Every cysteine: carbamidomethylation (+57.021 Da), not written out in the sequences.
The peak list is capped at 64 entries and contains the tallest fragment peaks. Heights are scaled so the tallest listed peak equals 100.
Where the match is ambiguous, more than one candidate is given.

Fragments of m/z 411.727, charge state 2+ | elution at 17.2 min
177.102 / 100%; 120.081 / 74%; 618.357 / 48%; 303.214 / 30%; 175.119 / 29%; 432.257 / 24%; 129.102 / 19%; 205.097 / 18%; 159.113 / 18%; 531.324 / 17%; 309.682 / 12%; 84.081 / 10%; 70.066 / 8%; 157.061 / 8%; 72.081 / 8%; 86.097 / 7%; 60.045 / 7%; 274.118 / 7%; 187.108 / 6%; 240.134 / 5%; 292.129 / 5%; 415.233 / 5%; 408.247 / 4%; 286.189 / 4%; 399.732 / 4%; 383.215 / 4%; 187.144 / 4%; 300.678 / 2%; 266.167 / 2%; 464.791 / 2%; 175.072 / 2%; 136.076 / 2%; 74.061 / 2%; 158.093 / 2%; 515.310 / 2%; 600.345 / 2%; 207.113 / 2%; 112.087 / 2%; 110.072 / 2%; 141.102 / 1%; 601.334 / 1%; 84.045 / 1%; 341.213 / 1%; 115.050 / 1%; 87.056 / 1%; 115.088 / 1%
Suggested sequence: GFSVEKR
Estimated confidence: secure, 99%
Modified residues: none
Calculated mass: 821.4396 Da
Explained intensity: 84%
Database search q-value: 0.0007
Source protein: Fibrinogen C-terminal domain-containing protein (DPMN_084409, A0A9D3YBR1)
Protein's organism: Dreissena polymorpha
Observed mass: 821.439 Da
Annotation: 177.102 a2 | 120.081 imm(F) | 618.357 y5 | 303.214 y2 | 175.119 y1 | 432.257 y3 | 205.097 b2 | 159.113 int SV-CO | 531.324 y4 | 309.682 y5^2 | 84.081 imm(K-NH3) | 72.081 imm(V) | 60.045 imm(S) | 274.118 b3-H2O | 187.108 int SV | 292.129 b3 | 415.233 y3-NH3 | 286.189 y2-NH3 | 383.215 y6^2 | 300.678 y5-H2O^2 | 266.167 y4^2 | 158.093 y1-NH3 | 600.345 y5-H2O | 112.087 imm(R-NH3) | 601.334 y5-NH3 | 84.045 imm(E-H2O)

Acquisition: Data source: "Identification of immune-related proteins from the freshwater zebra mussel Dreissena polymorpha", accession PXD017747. The sample was sourced from Dreissena polymorpha. Protease used: trypsin. Source instrument: Q Exactive HF.